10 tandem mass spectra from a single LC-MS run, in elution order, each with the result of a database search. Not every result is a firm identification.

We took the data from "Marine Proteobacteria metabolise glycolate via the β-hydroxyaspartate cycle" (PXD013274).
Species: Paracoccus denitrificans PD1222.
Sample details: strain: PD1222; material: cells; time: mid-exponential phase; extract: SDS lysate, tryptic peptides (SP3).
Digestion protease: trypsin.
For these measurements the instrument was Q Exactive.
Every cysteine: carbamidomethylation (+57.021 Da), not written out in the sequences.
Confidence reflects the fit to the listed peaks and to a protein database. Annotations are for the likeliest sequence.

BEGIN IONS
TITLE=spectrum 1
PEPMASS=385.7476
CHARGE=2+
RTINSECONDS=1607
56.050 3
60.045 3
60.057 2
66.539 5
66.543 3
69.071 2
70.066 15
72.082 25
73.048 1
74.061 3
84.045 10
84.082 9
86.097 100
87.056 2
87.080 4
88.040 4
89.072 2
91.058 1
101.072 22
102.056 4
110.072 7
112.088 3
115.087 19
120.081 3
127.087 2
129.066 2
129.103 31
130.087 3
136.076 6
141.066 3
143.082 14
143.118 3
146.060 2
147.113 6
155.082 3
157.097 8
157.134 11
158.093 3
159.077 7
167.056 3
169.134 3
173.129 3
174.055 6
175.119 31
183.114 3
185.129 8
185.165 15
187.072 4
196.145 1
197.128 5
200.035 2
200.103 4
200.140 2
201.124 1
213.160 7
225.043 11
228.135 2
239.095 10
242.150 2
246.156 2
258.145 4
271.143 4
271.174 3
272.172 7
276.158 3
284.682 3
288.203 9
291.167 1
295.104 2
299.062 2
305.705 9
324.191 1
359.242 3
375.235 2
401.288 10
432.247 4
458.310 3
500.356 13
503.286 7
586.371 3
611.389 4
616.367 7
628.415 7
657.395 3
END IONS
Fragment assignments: 175.119 = y1, 288.203 = y2, 401.288 = y3, 500.356 = y4, 628.415 = y5, 143.082 = b2, 271.143 = b3, 158.093 = y1-NH3, 271.174 = y2-NH3, 611.389 = y5-NH3, 115.087 = a2, 185.165 = internal VI-CO, 200.103 = internal AQ, 200.140 = internal QV-CO, 213.160 = internal VI, 228.135 = internal QV, 72.082 = imm V, 84.045 = imm Q-NH3, 86.097 = imm L/I, 101.072 = imm Q, 112.088 = imm R-NH3
Best hit: AAQVILR
Estimated probability: 70%

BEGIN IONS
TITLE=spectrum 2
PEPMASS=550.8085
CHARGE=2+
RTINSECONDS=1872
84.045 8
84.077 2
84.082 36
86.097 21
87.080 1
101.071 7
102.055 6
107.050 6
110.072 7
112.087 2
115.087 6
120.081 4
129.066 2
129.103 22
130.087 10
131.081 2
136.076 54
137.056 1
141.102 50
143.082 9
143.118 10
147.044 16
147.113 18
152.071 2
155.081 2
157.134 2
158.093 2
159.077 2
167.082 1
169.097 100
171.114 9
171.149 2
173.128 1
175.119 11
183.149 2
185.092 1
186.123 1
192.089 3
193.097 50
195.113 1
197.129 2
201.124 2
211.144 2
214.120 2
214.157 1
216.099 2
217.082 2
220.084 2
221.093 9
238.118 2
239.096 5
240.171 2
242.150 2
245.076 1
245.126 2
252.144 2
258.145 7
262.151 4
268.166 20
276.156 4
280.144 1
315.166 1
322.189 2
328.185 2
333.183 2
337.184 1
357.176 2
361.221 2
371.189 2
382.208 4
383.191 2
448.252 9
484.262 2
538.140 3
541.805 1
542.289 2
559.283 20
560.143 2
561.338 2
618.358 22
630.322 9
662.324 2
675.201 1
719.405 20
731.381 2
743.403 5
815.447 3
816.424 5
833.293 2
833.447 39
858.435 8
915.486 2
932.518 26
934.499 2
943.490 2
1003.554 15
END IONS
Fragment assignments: 175.119 = y1, 262.151 = y2, 361.221 = y3, 448.252 = y4, 561.338 = y5, 618.358 = y6, 719.405 = y7, 833.447 = y8, 932.518 = y9, 1003.554 = y10, 169.097 = b2, 268.166 = b3, 382.208 = b4, 158.093 = y1-NH3, 245.126 = y2-NH3, 816.424 = y8-NH3, 915.486 = y9-NH3, 141.102 = a2, 240.171 = a3, 541.805 = precursor-H2O++, 542.289 = precursor-NH3++, 131.081 = internal TG-CO, 143.118 = internal AV-CO, 159.077 = internal TG, 171.114 = internal AV, 173.128 = internal LS-CO, 186.123 = internal VN-CO, 201.124 = internal LS, 214.120 = internal VN, 216.099 = internal NT, 258.145 = internal GLS, 315.166 = internal VNT, 86.097 = imm L/I, 112.087 = imm R-NH3
Best hit: PAVNTGLSVSR
Estimated probability: 90%
PTMs: none; Backbone bonds with an ion: 10 of 10; Order taken from the database: none

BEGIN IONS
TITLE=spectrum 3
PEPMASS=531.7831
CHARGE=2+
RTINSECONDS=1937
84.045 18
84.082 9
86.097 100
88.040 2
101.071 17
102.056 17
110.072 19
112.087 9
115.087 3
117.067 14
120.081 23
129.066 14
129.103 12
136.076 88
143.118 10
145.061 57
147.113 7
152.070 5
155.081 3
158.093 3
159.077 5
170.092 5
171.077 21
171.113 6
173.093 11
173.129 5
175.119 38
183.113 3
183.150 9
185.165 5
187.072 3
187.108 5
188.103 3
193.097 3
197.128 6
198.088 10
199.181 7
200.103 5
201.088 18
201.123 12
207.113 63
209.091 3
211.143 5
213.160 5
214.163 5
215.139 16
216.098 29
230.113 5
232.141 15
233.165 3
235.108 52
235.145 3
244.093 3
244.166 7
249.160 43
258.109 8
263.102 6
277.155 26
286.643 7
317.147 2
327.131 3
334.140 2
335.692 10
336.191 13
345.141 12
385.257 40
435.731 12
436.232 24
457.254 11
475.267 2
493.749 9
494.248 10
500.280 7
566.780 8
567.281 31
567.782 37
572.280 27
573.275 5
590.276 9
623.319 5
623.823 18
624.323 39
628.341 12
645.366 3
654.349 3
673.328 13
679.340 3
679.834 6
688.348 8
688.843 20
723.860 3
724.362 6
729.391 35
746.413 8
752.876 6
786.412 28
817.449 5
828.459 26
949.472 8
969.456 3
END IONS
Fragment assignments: 175.119 = y1, 385.257 = y3, 500.280 = y4, 628.341 = y5, 729.391 = y6, 828.459 = y7, 235.108 = b2, 158.093 = y1-NH3, 207.113 = a2, 327.131 = internal TQD-H2O, 345.141 = internal TQD, 84.045 = imm Q-NH3, 86.097 = imm L/I, 88.040 = imm D, 101.071 = imm Q, 112.087 = imm R-NH3, 136.076 = imm Y
Best hit: AYVTQDPIR
Estimated probability: 90%
PTMs: none; Backbone bonds with an ion: 6 of 8; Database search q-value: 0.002; From protein: ATP phosphoribosyltransferase regulatory subunit (Pden_1924, A1B3C4); Order taken from the database: A1-Y2, P7-I8

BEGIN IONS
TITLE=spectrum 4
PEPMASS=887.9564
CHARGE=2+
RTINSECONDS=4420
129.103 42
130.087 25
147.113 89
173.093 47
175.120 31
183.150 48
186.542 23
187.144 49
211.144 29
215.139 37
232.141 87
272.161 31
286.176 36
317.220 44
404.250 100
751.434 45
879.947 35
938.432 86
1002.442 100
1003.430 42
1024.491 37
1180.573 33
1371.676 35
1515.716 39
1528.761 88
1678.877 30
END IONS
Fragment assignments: 147.113 = y1, 317.220 = y3, 404.250 = y4, 751.434 = y7, 1180.573 = y11, 211.144 = b2, 1024.491 = b9, 1371.676 = b12, 1515.716 = b14, 129.103 = y1-H2O, 130.087 = y1-NH3, 183.150 = a2
Best hit: PLLDRPGCDLSFSGLK
Estimated probability: 90%
PTMs: only the fixed ones; Backbone bonds with an ion: 7 of 15; Order taken from the database: P1-L2, L3-R5, P6-D9, L10-F12

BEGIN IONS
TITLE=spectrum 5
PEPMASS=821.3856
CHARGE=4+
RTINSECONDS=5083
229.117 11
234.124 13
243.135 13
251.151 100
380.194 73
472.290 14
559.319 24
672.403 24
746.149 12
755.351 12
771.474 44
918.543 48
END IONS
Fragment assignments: 472.290 = y4, 559.319 = y5, 672.403 = y6, 771.474 = y7, 918.543 = y8, 251.151 = b2, 380.194 = b3, 229.117 = internal VE, 243.135 = internal EI
Best hit: LHEIM[Oxidation]CPADDSHLAVEYDDHFVLSPSIR
Estimated probability: 90%
PTMs: oxidation on M5; Backbone bonds with an ion: 7 of 27; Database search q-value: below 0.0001; From protein: Polysaccharide biosynthesis protein CapD (Pden_0093, A1AY66); Order taken from the database: L1-H2, I4-H20, P25-R28

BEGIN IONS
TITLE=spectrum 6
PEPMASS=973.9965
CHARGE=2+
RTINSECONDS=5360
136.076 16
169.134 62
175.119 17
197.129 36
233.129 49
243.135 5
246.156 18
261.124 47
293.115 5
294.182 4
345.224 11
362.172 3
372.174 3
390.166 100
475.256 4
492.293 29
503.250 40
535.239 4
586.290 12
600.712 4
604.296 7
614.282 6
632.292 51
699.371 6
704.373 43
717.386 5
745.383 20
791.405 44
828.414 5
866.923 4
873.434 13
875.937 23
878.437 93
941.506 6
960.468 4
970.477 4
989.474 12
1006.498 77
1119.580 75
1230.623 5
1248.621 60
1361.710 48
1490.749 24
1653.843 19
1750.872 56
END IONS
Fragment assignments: 175.119 = y1, 246.156 = y2, 345.224 = y3, 492.293 = y4, 704.373 = y6, 791.405 = y7, 878.437 = y8, 1006.498 = y9, 1119.580 = y10, 1248.621 = y11, 1361.710 = y12, 1490.749 = y13, 1750.872 = y15, 875.937 = y15++, 197.129 = b2, 294.182 = b3, 586.290 = b5, 699.371 = b6, 828.414 = b7, 941.506 = b8, 989.474 = y9-NH3, 1230.623 = y11-H2O, 866.923 = y15-H2O++, 169.134 = a2, 233.129 = internal PY-CO, 243.135 = internal EL, 261.124 = internal PY, 293.115 = internal YE, 362.172 = internal DFV, 372.174 = internal ELE, 390.166 = internal PYE, 503.250 = internal PYEL, 535.239 = internal YELE, 632.292 = internal PYELE, 136.076 = imm Y
Best hit: PVPYELELQSSPDFVAR
Estimated probability: 90%
PTMs: none; Backbone bonds with an ion: 14 of 16; Order taken from the database: P1-V2, P12-D13

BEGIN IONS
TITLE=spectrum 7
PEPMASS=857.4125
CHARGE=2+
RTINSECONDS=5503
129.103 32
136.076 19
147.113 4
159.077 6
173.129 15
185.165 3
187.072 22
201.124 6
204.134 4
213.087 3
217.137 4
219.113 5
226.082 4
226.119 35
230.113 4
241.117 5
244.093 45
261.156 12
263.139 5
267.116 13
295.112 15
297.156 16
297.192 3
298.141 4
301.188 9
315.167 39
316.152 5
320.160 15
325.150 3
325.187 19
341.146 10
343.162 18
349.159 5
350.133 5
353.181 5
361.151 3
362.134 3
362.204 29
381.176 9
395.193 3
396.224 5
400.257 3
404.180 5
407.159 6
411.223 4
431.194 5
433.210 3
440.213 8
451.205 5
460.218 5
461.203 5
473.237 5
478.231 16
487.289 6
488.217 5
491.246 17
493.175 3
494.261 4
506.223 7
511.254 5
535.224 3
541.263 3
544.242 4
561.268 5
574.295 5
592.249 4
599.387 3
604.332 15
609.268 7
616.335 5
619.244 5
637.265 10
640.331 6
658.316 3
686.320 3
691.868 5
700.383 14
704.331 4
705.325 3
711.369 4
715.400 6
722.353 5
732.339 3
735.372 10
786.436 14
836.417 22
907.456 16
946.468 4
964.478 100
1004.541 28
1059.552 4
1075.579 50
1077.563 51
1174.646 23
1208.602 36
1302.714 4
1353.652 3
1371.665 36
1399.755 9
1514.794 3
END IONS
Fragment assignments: 147.113 = y1, 204.134 = y2, 261.156 = y3, 362.204 = y4, 491.246 = y5, 604.332 = y6, 735.372 = y7, 836.417 = y8, 907.456 = y9, 964.478 = y10, 1077.563 = y11, 1208.602 = y12, 1371.665 = y13, 187.072 = b2, 244.093 = b3, 343.162 = b4, 506.223 = b5, 637.265 = b6, 129.103 = y1-H2O, 473.237 = y5-H2O, 946.468 = y10-H2O, 1059.552 = y11-H2O, 1353.652 = y13-H2O, 226.082 = b3-H2O, 325.150 = b4-H2O, 488.217 = b5-H2O, 732.339 = b7-H2O, 159.077 = a2, 315.167 = a4, 478.231 = a5, 609.268 = a6, 230.113 = internal GAT, 263.139 = internal VY, 267.116 = internal YM-CO, 295.112 = internal YM, 320.160 = internal GVY, 361.151 = internal GATM, 451.205 = internal GVYM, 136.076 = imm Y
Best hit: GEGVYMIGATMLETGGK
Estimated probability: 99%
PTMs: none; Backbone bonds with an ion: 15 of 16; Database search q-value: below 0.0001; From protein: Glycine oxidase (Pden_0041, A1AY14); Order taken from the database: G1-E2
Probably mixed in: TVDPQVAFAAVESVGPK, charge 2, m/z 857.95; its peaks: 201.124 = b2, 301.188 = y3, 316.152 = b3, 400.257 = y4, 487.289 = y5, 541.263 = b5, 616.335 = y6, 640.331 = b6, 711.369 = b7, 715.400 = y7, 786.436 = y8, 1004.541 = y10, 1075.579 = y11, 1174.646 = y12, 1302.714 = y13, 1399.755 = y14, 1514.794 = y15

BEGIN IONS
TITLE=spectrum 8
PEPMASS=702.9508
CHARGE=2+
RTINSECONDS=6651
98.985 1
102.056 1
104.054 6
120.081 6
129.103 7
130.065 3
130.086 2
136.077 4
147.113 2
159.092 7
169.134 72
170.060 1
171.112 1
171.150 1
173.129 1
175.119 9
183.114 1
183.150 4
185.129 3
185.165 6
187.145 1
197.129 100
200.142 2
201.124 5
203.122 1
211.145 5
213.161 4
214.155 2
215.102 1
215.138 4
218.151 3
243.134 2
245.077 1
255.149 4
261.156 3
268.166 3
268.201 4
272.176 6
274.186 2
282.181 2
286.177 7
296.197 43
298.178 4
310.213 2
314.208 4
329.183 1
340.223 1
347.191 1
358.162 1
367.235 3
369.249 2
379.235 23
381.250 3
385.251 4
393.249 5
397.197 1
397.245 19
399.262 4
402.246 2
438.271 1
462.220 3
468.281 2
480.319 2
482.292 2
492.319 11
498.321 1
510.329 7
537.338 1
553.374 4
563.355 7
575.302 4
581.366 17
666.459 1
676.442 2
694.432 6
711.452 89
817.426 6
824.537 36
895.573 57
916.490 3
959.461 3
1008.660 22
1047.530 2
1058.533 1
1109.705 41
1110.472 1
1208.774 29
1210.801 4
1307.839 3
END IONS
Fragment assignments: no assignments
Best hit: no confident match

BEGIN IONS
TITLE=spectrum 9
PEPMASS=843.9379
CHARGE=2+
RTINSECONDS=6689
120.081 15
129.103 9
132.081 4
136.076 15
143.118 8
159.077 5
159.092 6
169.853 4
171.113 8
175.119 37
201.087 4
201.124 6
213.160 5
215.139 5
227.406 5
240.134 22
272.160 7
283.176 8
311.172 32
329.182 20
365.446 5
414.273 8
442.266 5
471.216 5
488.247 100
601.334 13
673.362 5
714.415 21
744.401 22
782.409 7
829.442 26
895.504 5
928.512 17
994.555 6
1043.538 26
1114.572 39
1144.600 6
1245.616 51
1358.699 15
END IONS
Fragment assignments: 175.119 = y1, 488.247 = y4, 601.334 = y5, 714.415 = y6, 829.442 = y7, 928.512 = y8, 1043.538 = y9, 1114.572 = y10, 1245.616 = y11, 1358.699 = y12, 171.113 = b2, 329.182 = b4, 442.266 = b5, 471.216 = y4-NH3, 240.134 = b3-H2O, 311.172 = b4-H2O, 143.118 = a2, 414.273 = a5, 159.077 = internal SA, 201.124 = internal LS, 272.160 = internal LSA
Best hit: GLSALMADVDLIPSER
Estimated probability: 90%
PTMs: none; Backbone bonds with an ion: 11 of 15; Order taken from the database: G1-L2, S3-A4, P13-E15

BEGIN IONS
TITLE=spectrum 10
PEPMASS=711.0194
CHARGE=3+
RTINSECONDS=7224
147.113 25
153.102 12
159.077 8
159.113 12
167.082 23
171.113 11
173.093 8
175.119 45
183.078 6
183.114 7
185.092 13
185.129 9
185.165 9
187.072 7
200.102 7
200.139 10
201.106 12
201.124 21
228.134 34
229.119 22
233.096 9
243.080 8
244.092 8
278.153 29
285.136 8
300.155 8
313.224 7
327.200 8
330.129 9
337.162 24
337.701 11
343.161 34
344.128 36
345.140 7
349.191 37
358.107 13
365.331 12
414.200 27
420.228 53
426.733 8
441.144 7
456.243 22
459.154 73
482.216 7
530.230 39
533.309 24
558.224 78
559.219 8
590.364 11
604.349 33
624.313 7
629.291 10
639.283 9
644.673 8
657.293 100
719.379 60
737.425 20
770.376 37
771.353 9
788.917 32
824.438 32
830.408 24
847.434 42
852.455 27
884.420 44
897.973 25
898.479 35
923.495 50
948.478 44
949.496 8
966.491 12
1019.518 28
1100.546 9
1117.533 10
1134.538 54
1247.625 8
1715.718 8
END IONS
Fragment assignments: 147.113 = y1, 278.153 = y2, 349.191 = y3, 420.228 = y4, 533.309 = y5, 604.349 = y6, 719.379 = y7, 847.434 = y8, 948.478 = y9, 1019.518 = y10, 1134.538 = y11, 1247.625 = y12, 624.313 = y12++, 344.128 = b3, 459.154 = b4, 558.224 = b5, 657.293 = b6, 770.376 = b7, 884.420 = b9, 830.408 = y8-NH3, 441.144 = b4-H2O, 639.283 = b6-H2O, 201.106 = a2, 530.230 = a5, 159.077 = internal DA-CO, 171.113 = internal IG, 173.093 = internal AT, 185.129 = internal AL, 187.072 = internal DA, 201.124 = internal ID-CO, 228.134 = internal IGG, 229.119 = internal ID, 244.092 = internal QD, 300.155 = internal IDA, 327.200 = internal VIGG, 330.129 = internal DDV, 343.161 = internal GGID, 345.140 = internal TQD
Best hit: PMDDVVIGGIDATQDALAAMK
Estimated probability: 90%
PTMs: none; Backbone bonds with an ion: 17 of 20; Order taken from the database: P1-D3